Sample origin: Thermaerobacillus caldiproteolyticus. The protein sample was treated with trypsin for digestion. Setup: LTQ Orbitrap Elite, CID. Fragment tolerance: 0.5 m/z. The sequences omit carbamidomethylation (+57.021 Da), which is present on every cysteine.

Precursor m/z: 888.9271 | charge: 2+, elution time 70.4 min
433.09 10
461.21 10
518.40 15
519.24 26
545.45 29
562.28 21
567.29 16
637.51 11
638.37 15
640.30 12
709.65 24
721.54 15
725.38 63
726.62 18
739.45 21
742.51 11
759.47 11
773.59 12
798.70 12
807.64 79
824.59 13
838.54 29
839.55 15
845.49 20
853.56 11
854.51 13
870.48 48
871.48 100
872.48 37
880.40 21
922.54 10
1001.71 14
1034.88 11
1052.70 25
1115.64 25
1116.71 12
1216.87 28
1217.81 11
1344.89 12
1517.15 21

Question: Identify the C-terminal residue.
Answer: Lysine (K)

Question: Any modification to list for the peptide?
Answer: Modifications to report: none.

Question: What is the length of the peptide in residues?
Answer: A total of 16 residues.

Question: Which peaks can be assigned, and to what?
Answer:
- 461.21: y5
- 562.28: y6 +T
- 725.38: y7 +Y
- 838.54: y8 +I
- 1001.71: y9 +Y
- 1115.64: y10 +N
- 1216.87: y11 +T
- 1344.89: y12 +Q
- 807.64: y15++ +PGD
- 433.09: b4
- 1052.70: b9
- 545.45: y6-NH3
- 798.70: y15-H2O++
- 759.47: b7-NH3
- 922.54: b8-NH3
- 839.55: y8 isotope
- 1116.71: y10 isotope
- 1217.81: y11 isotope

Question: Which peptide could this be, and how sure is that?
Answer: YPGDQTNYIYTGSIGK, very high

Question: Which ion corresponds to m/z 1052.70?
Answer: The signal at m/z 1052.70 is annotated b9: the first 9 residues (YPGDQTNYI), charge 1+.

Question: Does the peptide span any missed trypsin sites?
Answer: None were missed.